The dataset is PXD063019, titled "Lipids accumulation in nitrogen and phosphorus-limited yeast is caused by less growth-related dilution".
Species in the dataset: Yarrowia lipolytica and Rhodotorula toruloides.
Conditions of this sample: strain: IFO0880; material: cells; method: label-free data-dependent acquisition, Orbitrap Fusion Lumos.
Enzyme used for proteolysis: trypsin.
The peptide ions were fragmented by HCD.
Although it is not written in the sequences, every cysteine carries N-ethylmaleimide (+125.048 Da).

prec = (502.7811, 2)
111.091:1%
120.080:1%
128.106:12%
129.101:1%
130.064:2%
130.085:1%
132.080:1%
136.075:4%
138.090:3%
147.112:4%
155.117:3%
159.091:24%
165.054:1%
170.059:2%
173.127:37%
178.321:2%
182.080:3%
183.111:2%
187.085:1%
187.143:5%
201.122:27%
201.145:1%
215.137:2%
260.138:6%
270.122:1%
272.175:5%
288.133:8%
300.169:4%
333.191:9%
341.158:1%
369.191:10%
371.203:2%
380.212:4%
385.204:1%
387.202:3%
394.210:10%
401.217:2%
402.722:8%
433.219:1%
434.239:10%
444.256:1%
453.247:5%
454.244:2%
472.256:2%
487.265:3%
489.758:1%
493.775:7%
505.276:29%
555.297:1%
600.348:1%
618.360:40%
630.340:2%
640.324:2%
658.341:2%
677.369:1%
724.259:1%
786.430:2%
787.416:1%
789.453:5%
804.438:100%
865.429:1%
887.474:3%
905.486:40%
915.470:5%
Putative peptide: VTWLATWK - very high
Modified residues: none; Formula: C50H73N11O11; Monoisotopic mass: 1003.5491 Da; Mass error: -1.4 ppm; Matched intensity: 83%; Bond coverage: 7 of 7; Neutral mass: 1003.548 Da
Matched peaks:
147.112  y1
333.191  y2
434.239  y3
505.276  y4
618.360  y5
804.438  y6
402.722  y6++
905.486  y7
453.247  y7++
201.122  b2
387.202  b3
129.101  y1-H2O
130.085  y1-NH3
487.265  y4-H2O
600.348  y5-H2O
786.430  y6-H2O
787.416  y6-NH3
394.210  y6-NH3++
887.474  y7-H2O
183.111  b2-H2O
369.191  b3-H2O
173.127  a2
493.775  p-H2O++
260.138  TW-CO internal
270.122  TW-H2O internal
272.175  WL-CO internal
288.133  TW internal
300.169  WL internal
401.217  TWL internal
472.256  TWLA internal
159.091  immonium W